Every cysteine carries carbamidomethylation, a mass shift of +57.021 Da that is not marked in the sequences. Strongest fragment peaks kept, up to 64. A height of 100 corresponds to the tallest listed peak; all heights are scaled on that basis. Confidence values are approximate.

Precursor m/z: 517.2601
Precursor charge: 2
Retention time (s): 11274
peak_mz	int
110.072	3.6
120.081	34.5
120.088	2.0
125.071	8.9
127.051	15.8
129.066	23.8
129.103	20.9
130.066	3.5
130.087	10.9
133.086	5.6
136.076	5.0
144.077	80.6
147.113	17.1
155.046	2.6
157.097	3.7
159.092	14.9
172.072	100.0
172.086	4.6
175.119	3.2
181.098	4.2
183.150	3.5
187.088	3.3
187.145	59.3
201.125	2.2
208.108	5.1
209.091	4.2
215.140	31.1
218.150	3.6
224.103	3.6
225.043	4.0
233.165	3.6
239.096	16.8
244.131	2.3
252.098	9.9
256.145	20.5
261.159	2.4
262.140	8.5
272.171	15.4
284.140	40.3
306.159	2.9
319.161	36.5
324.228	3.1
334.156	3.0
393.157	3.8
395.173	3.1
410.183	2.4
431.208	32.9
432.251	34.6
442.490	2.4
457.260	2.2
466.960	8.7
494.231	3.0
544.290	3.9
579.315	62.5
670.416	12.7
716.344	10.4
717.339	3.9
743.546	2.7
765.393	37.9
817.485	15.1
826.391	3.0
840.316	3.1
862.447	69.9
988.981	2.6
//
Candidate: (carb)-QPWFLGDK, secure
PTMs: carbamylation on the N-terminus | Chemical formula: C49H68N12O13 | Precursor error: +2.7 ppm | Share of listed intensity explained: 64% | Source protein: Glutathione S-transferase Mu 2 (GSTM2, P28161) | Protein positions: 145-152 | Species: Homo sapiens | Observed mass: 1032.506 Da
Peak annotations:
  147.113 y1
  262.140 y2
  319.161 y3
  579.315 y5
  765.393 y6
  862.447 y7
  172.072 b1
  129.103 y1-H2O
  130.087 y1-NH3
  244.131 y2-H2O
  252.098 b2-NH3
  144.077 a1
  233.165 internal-FL-CO
  256.145 internal-PW-CO
  261.159 internal-FL
  284.140 internal-PW
  306.159 internal-WF-CO
  334.156 internal-WF
  431.208 internal-PWF
  544.290 internal-PWFL
  716.344 internal-PWFLGD
  120.081 immonium F
  159.092 immonium W

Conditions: The sample under study is from Homo sapiens. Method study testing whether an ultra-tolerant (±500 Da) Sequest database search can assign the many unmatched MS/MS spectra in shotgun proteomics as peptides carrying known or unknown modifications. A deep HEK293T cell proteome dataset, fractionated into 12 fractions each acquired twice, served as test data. Conditions of this sample: strain: HEK293T; material: cells; method: Q Exactive, data-dependent MS/MS. Protein digestion was performed with trypsin. Which fragmentation method? HCD.